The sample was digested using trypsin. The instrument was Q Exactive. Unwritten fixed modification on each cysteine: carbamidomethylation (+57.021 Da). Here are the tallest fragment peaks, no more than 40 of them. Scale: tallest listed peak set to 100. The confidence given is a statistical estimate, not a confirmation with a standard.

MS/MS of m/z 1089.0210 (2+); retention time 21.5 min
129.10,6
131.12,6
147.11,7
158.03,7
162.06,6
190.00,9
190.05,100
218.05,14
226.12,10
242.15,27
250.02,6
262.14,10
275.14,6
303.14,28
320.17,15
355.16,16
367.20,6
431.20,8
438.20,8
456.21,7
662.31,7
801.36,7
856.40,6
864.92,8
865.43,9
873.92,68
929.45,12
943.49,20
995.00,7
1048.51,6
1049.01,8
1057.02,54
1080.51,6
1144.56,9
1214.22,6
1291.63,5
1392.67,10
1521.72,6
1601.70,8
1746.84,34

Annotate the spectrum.
y1 (147.11), y2 (262.14), y5 (662.31), y8 (943.49), y10 (1144.56), y11 (1291.63), y12 (1392.67), y13 (1521.72), y15 (1746.84), y15^2 (873.92), b1 (190.05), b2 (303.14), b3 (431.20), y1-H2O (129.10), y15-H2O^2 (864.92), b3-CH4SO (367.20), a1 (162.06), a2 (275.14), p-CH4SO^2 (1057.02), p-NH3^2 (1080.51), int QP (226.12), int LQ (242.15), int PQE (355.16), int PQET (456.21), y15-H2O^2+i (865.43)

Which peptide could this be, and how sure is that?
[Acetyl]-M[Oxidation]LQPQETFSNPALRDEDK
Confidence: 99%

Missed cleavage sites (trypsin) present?
1 skipped, after R14.

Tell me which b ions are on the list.
b1, b2 and b3.